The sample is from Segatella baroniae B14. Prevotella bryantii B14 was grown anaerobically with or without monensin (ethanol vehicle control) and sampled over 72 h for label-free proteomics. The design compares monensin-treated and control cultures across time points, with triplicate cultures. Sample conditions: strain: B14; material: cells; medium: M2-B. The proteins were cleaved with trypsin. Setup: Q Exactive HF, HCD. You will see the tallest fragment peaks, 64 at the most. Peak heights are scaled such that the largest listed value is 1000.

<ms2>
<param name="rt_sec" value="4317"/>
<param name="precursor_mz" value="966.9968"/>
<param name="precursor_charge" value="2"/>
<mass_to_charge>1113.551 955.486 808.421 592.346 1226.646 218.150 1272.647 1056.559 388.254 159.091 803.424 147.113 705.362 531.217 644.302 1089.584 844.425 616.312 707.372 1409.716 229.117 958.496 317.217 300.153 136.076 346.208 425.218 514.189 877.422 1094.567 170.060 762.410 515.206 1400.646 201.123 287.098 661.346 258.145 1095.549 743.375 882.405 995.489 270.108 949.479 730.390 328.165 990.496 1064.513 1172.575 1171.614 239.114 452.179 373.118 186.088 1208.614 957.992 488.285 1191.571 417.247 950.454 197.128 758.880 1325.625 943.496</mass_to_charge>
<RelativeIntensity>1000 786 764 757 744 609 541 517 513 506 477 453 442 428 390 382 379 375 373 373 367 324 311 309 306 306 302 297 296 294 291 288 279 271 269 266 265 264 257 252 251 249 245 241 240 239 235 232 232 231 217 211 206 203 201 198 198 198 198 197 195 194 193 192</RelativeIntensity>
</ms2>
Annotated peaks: y1 +K at 147.113, y3 +AQ at 346.208, y4 +A at 417.247, y5 +A at 488.285, y8 +GGQ at 730.390, y9 +N at 844.425, y10 +V at 943.496, y12 +DL at 1171.614, y13 +T at 1272.647, y14 +H at 1409.716, y14++ at 705.362, y16++ +PV at 803.424, b2 +(fo)-LW at 328.165, b3 +P at 425.218, b5 +VH at 661.346, b7 +TD at 877.422, b8 +L at 990.496, b9 +V at 1089.584, b14++ at 758.880, y2-NH3 at 258.145, p-H2O++ at 957.992, p-NH3++ at 958.496, Imm-W at 159.091
ID: (fo)-LWPVHTDLVNGGQAAAQK (prob. 80%)
Precursor neutral mass: 1931.979 Da